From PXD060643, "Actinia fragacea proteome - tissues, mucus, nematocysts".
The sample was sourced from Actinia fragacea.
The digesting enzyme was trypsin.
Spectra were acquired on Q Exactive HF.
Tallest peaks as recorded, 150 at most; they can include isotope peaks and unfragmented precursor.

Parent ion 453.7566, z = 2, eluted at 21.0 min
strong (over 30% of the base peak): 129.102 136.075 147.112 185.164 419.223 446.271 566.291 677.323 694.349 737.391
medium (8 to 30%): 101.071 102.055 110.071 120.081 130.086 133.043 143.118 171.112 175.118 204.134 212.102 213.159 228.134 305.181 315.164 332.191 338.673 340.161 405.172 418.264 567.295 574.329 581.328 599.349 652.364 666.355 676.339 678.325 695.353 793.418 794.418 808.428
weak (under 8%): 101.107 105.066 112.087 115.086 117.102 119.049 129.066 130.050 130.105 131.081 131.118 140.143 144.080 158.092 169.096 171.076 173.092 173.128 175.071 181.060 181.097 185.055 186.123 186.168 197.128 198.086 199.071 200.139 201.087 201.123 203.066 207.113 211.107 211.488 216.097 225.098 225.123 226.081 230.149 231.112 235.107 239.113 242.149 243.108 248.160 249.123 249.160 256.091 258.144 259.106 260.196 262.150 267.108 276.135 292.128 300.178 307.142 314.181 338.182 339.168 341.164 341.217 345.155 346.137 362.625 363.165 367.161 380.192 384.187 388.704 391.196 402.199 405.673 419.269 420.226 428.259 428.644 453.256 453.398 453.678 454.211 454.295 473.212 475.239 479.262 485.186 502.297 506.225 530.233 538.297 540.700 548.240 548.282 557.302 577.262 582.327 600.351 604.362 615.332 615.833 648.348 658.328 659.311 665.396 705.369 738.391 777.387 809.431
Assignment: IVQFSQGK - 99%
Precursor mass error: +1.7 ppm
Intensity explained: 44%
Backbone bonds with an ion: 7 of 7
Order not shown by the fragments: none
Assignments:
y1: 147.112
y2: 204.134
y3: 332.191
y4: 419.223
y5: 566.291
y6: 694.349
y7: 793.418
b2: 213.159
b3: 341.217
y1-H2O: 129.102
y1-NH3: 130.086
y2-H2O: 186.123
y3-H2O: 314.181
y3-NH3: 315.164
y4-NH3: 402.199
y5-H2O: 548.282
y6-H2O: 676.339
y6-NH3: 677.323
y6-H2O²⁺: 338.673
y6-NH3²⁺: 339.168
b5-H2O: 557.302
a2: 185.164
QFS-H2O internal: 345.155
QFS internal: 363.165
imm Q: 101.071
imm K: 101.107
imm F: 120.081
y1-H2O+i: 130.105
a2+i: 186.168
y4+i: 420.226
y5+i: 567.295
y6-NH3+i: 678.325
y6+i: 695.353
y7+i: 794.418